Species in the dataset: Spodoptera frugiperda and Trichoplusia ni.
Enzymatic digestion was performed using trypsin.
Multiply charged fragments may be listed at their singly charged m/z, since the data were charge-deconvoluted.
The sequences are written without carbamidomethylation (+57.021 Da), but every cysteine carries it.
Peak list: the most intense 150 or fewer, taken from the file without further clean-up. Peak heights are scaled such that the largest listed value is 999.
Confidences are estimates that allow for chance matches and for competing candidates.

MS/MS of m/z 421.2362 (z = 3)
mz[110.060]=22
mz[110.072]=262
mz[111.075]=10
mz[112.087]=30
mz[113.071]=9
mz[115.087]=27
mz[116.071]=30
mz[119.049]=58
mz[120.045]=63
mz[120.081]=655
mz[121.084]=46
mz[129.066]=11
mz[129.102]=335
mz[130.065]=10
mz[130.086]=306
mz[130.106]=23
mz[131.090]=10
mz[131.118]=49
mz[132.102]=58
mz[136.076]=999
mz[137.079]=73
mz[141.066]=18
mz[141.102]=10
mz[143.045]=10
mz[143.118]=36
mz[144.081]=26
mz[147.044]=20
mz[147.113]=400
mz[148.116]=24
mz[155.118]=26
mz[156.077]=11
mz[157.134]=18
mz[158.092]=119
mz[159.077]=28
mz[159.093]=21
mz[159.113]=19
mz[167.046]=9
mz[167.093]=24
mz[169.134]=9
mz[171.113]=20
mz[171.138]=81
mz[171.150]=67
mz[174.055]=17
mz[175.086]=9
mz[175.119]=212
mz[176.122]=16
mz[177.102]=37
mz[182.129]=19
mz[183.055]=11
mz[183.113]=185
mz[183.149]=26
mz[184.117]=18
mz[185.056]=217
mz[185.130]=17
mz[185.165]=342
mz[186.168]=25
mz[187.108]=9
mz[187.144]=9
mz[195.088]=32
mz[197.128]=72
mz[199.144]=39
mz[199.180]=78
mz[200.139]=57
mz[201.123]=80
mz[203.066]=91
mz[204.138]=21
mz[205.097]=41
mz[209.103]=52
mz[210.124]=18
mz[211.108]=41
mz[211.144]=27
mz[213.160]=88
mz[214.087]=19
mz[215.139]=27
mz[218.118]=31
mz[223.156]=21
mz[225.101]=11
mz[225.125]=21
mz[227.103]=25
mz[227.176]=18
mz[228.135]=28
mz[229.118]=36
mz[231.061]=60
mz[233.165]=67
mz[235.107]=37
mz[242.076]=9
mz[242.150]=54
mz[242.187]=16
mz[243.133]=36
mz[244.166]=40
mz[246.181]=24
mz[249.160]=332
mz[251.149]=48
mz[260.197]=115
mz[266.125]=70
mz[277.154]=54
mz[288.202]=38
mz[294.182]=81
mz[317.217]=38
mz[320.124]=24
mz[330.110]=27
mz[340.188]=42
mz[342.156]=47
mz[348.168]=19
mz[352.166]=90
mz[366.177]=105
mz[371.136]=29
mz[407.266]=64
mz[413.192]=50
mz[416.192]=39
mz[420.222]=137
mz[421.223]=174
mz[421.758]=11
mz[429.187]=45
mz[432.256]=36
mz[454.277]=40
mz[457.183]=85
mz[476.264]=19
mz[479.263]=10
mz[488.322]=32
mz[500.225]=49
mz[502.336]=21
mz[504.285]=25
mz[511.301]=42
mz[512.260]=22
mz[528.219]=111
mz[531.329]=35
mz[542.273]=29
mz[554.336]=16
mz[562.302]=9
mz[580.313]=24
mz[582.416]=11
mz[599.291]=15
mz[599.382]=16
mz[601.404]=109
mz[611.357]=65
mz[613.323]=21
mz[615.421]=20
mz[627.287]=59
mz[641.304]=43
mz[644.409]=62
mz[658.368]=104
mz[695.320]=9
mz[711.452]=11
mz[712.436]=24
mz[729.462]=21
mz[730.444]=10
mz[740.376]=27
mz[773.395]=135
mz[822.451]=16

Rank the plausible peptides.
YIVLDFGHAVK (99%)

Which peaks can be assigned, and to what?
136.076 -> immonium Y | 120.081 -> immonium F | 147.113 -> y1 | 129.102 -> y1-H2O | 249.160 -> a2 | 130.086 -> y1-NH3 | 110.072 -> immonium H | 773.395 -> y7 | 658.368 -> y6 | 457.183 -> int(DFGH) | 137.079 -> immonium Y iso1 | 266.125 -> int(GHA) | 277.154 -> b2 | 413.192 -> int(FGHA) | 342.156 -> int(FGH) | 121.084 -> immonium F iso1 | 511.301 -> y5 | 454.277 -> y4 | 317.217 -> y3 | 320.124 -> int(DFG) | 246.181 -> y2 | 148.116 -> y1 iso1 | 130.106 -> y1-H2O iso1 | 159.113 -> y3²⁺ | 131.090 -> y1-NH3 iso1 | 111.075 -> immonium H iso1

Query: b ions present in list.
b2.

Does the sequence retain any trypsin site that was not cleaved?
Zero missed sites.

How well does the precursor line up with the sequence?
Calculated m/z: 421.2362; error: +0.1 ppm.

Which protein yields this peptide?
Baculoviral IAP repeat-containing protein 6 isoform X1 (LOC118275459, A0A9R0DQ71, Spodoptera frugiperda), residues 1585 to 1595 (other genes whose proteins hold it: 1).